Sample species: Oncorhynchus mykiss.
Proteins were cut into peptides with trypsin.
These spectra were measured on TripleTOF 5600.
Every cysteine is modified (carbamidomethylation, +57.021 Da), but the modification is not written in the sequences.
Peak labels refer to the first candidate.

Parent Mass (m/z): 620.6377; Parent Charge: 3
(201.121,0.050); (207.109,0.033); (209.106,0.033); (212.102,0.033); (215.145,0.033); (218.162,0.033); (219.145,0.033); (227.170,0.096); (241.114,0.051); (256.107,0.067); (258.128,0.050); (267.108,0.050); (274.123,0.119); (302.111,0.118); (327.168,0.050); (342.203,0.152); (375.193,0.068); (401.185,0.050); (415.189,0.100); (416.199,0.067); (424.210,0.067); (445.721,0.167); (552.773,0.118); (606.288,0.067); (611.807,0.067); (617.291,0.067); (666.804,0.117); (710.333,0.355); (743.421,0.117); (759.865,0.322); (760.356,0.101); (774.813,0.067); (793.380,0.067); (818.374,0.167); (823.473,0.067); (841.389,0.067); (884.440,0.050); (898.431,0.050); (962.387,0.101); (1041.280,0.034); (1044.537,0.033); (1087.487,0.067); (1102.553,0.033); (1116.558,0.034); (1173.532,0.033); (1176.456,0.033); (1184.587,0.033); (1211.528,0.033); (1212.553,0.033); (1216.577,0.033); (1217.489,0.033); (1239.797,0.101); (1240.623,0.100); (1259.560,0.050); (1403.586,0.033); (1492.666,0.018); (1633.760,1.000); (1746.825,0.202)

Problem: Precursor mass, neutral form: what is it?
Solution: Subtract 1.00728 from the m/z and multiply the result by 3: 1858.891 Da.

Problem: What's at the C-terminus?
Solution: Arginine, symbol R.

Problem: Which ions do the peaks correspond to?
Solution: 375.193 [y3], 445.721 [y7++], 552.773 [y9++], 617.291 [y10++], 710.333 [y11++], 759.865 [y12++], 1633.760 [y13], 1746.825 [y14], 342.203 [b3], 1087.487 [y9-NH3], 401.185 [int(DVW)]

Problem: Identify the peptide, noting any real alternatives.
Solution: IIDVWEVDRETEAER
Probability correct: 90%

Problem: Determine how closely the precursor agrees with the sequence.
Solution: A theoretical m/z of 620.6426 puts the error at -8.0 ppm.

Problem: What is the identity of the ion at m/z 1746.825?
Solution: m/z 1746.825 is labelled y14, which refers to the last 14 residues (IDVWEVDRETEAER), charge 1+.

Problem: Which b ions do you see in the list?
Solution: b3.

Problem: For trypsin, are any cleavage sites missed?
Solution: Cleavage was missed after R9, for a total of 1.